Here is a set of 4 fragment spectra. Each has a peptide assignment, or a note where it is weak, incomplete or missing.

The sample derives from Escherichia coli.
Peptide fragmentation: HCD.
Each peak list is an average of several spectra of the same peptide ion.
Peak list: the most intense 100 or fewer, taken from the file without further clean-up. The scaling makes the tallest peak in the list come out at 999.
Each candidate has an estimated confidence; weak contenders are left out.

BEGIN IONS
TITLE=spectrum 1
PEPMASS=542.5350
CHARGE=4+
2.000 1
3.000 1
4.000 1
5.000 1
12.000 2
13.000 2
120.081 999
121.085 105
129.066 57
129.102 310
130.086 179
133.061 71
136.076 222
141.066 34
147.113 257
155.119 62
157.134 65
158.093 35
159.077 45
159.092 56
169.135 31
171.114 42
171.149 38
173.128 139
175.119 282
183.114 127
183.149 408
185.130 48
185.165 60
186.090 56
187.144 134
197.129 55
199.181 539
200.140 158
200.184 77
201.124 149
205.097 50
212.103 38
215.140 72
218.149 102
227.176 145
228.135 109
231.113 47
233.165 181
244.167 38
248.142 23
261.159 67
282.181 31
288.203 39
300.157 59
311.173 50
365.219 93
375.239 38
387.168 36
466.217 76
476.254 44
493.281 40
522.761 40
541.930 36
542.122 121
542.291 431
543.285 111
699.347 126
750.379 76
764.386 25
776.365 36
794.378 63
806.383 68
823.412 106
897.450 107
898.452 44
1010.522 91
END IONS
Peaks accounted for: 147.113 is y_1+, 218.149 is y_2+, 365.219 is y_3+, 183.114 is y_3++, 493.281 is y_4+, 750.379 is y_7+, 897.450 is y_8+, 1010.522 is y_9+, 227.176 is b_2+, 129.102 is y_1-H2O+, 130.086 is y_1-NH3+, 200.140 is y_2-H2O+, 201.124 is y_2-NH3+, 476.254 is y_4-NH3+, 806.383 is y_14-H2O++, 199.181 is a_2+, 129.066 is internal-GA, 187.144 is internal-LT-CO, 197.129 is internal-LT-H2O, 205.097 is internal-FG, 215.140 is internal-LT, 233.165 is internal-LF-CO, 261.159 is internal-LF, 120.081 is F immonium, 121.085 is F immonium iso1, 200.184 is a_2+ iso1, 898.452 is y_8+ iso1
Proposed sequence: ILPLTDETHHLFGAEQFAK (90%)
Theoretical neutral mass: 2166.1110 Da
Backbone bonds with an ion: 8 of 18

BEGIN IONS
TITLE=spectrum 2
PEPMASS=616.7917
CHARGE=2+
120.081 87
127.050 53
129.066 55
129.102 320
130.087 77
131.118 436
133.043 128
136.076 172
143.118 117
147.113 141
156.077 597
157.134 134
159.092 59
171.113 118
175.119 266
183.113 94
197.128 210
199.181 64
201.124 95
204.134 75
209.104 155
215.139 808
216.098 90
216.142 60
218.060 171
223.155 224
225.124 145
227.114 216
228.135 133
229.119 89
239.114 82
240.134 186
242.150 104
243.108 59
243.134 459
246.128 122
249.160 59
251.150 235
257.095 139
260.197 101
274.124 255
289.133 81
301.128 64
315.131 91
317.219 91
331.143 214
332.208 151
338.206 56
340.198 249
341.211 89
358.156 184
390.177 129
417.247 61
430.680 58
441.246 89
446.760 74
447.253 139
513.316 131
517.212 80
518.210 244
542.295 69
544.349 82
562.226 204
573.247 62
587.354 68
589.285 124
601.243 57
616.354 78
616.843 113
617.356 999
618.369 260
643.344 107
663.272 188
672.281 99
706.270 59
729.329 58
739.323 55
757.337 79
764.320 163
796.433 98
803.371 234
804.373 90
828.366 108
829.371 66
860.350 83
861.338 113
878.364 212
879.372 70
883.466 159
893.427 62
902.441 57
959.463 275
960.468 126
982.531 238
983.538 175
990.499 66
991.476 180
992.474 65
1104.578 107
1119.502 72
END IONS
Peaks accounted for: 340.198 is y_3+, 441.246 is y_4+, 542.295 is y_5+, 643.344 is y_6+, 803.371 is y_7+, 902.441 is y_8+, 959.463 is y_9+, 1119.502 is y_10+, 274.124 is b_2+, 331.143 is b_3+, 246.128 is a_2+, 133.043 is C(cam) immonium, 804.373 is y_7+ iso1, 960.468 is y_9+ iso1
Proposed sequence: IC[+57.0215]GVC[+57.0215]TTTHAL (90%)
Theoretical neutral mass: 1231.5689 Da
Backbone bonds with an ion: 8 of 10

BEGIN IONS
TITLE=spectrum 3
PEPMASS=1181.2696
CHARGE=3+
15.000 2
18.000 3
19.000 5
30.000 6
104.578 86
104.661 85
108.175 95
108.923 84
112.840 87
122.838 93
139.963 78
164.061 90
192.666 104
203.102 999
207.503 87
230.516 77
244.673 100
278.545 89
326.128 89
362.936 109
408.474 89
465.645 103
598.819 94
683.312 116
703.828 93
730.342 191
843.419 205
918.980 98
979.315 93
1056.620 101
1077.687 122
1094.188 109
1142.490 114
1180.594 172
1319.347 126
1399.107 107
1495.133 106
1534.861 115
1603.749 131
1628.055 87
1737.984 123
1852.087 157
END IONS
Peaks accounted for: 203.102 is y_2+, 730.342 is b_8+, 843.419 is b_9+, 1603.749 is b_17+
Proposed sequence: IAAGDTSNLGDTSTLADPGVVEKLLEEKQAIAMPS (60%)

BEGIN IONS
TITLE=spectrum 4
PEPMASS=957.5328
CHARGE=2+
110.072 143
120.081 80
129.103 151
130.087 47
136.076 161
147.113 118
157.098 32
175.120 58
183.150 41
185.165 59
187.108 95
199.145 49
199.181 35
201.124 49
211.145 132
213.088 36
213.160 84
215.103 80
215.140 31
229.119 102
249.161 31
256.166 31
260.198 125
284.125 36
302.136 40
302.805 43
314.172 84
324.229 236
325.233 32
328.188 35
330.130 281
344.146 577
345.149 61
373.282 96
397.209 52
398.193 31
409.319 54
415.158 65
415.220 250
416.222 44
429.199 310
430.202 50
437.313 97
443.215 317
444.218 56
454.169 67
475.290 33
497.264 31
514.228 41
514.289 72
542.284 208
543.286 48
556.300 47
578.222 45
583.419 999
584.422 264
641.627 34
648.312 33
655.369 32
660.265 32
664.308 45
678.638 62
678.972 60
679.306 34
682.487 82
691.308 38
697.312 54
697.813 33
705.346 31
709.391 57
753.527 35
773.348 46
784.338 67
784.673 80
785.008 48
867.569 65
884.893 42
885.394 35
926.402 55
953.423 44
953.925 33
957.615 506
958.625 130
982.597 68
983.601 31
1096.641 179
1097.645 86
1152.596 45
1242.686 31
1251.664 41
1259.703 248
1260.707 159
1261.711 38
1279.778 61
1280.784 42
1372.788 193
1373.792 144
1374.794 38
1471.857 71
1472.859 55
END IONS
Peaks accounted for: 147.113 is y_1+, 260.198 is y_2+, 373.282 is y_3+, 583.419 is y_5+, 682.487 is y_6+, 753.527 is y_7+, 867.569 is y_8+, 982.597 is y_9+, 1096.641 is y_10+, 1259.703 is y_11+, 1372.788 is y_12+, 1471.857 is y_13+, 229.119 is b_2+, 344.146 is b_3+, 443.215 is b_4+, 542.284 is b_5+, 655.369 is b_6+, 129.103 is y_1-H2O+, 130.087 is y_1-NH3+, 1242.686 is y_11-NH3+, 201.124 is a_2+, 415.220 is a_4+, 514.289 is a_5+, 183.150 is internal-PL-CO, 185.165 is internal-VL-CO, 187.108 is internal-DV-CO, 199.145 is internal-VV, 211.145 is internal-PL, 213.160 is internal-VL, 215.103 is internal-DV, 314.172 is internal-DVV, 324.229 is internal-PLL, 330.130 is internal-DDV, 415.158 is internal-NDNA, 429.199 is internal-DDVV, 437.313 is internal-PLLI, 475.290 is internal-VVLY, 136.076 is Y immonium, 325.233 is internal-PLL iso1, 345.149 is b_3+ iso1, 416.222 is a_4+ iso1, 430.202 is internal-DDVV iso1, 444.218 is b_4+ iso1, 543.286 is b_5+ iso1, 584.422 is y_5+ iso1, 983.601 is y_9+ iso1, 1097.645 is y_10+ iso1, 1260.707 is y_11+ iso1, 1261.711 is y_11+ iso2, 1373.792 is y_12+ iso1, 1374.794 is y_12+ iso2, 1472.859 is y_13+ iso1
Proposed sequence: IDDVVLYNDNAVPLLIK (99%)
Theoretical neutral mass: 1913.0510 Da
Backbone bonds with an ion: 14 of 16